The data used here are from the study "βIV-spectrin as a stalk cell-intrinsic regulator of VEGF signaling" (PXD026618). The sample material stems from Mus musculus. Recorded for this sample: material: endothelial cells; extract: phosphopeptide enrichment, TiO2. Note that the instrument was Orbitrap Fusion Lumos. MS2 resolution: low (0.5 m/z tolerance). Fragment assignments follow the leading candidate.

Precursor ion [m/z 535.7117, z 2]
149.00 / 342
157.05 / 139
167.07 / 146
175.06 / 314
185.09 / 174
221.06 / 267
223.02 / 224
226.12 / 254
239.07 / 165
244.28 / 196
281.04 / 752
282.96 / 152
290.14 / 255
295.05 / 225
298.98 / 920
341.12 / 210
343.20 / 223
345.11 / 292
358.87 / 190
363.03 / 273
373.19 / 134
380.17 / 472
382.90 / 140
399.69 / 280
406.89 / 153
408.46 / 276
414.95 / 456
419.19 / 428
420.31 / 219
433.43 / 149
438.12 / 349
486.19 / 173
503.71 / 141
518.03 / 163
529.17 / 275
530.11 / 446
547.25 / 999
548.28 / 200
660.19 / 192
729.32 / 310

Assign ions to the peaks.
* 175.06 = y1
* 290.14 = y2
* 419.19 = y3
* 547.25 = y4
* 660.19 = y5
* 244.28 = b2
* 157.05 = y1-H2O
* 729.32 = y6-H3PO4
* 226.12 = b2-H2O
* 548.28 = y4 isotope

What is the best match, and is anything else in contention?
ENS(ph)LQEDR
Certainty: near certain

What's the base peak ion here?
The m/z 547.25 peak is y4, meaning the last 4 residues (QEDR), charge 1+.

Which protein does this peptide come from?
Cyclin-F (Ccnf, P51944), residues 575 to 582.